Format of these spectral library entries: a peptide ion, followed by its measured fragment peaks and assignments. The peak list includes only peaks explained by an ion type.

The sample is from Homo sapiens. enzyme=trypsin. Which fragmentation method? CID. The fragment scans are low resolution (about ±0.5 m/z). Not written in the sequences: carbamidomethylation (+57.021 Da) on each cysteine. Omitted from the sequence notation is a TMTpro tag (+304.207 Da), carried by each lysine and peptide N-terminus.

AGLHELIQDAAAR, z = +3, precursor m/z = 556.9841
342.37  41 = b4++
388.32  18 = y4+
407.03  100 = b5++
463.58  99 = b6++
503.33  13 = y5+
520.09  38 = b7++
546.52  24 = b3+
547.47  5 = b3+ isotope
551.46  20 = precursor-H2O+++
584.21  13 = b8++
610.17  18 = y11-H2O++
631.46  36 = y6+
632.41  19 = y6+ isotope
641.75  30 = b9++
683.50  5 = b4+
712.59  5 = b11++
744.58  26 = y7+
745.54  14 = y7+ isotope
748.21  5 = b12++
857.67  18 = y8+
858.62  9 = y8+ isotope
986.73  9 = y9+
Confidence: very high